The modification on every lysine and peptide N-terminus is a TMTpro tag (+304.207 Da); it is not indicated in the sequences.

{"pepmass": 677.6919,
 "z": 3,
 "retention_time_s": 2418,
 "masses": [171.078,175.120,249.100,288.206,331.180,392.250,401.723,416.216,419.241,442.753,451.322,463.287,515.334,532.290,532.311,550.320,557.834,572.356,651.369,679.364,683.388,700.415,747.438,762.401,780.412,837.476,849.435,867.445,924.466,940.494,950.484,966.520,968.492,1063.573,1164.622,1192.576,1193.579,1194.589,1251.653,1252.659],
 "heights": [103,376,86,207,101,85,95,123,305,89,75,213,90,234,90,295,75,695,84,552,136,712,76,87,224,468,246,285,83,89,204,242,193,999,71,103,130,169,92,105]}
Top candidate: SASETSTPEHQGGGLLR
Est. probability: 99%
Modified residues: only the fixed ones
Elemental formula: C78[13C]7H140N24[15N]2O31
Explained intensity: 87%
Bond coverage: 14 of 16
Protein match: Fibronectin type III domain-containing protein 5 (Fndc5, Q8K4Z2)
Taxon: Mus musculus
Precursor neutral mass: 2030.054 Da
Residues the ladder does not order: G13-L15
Annotation: [(175.120, "y1"), (288.206, "y2"), (515.334, "y5"), (572.356, "y6"), (700.415, "y7"), (837.476, "y8"), (419.241, "y8(2+)"), (966.520, "y9"), (1063.573, "y10"), (532.290, "y10(2+)"), (1164.622, "y11"), (1251.653, "y12"), (392.250, "b1"), (463.287, "b2"), (550.320, "b3"), (679.364, "b4"), (780.412, "b5"), (867.445, "b6"), (968.492, "b7"), (1194.589, "b9"), (683.388, "y7-NH3"), (532.311, "b3-H2O"), (762.401, "b5-H2O"), (849.435, "b6-H2O"), (950.484, "b7-H2O"), (651.369, "a4"), (940.494, "a7"), (1252.659, "y12 iso1")]

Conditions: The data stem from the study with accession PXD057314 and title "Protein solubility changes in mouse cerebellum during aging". Sampled organism(s): Mus musculus. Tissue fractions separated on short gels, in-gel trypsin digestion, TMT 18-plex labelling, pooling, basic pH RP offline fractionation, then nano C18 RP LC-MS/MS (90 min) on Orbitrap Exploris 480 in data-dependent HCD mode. Experimental condition: run type: fraction series; material: cerebellum; fraction: 42. Enzyme: trypsin. Instrument: Orbitrap Exploris 480 (fragmentation by HCD).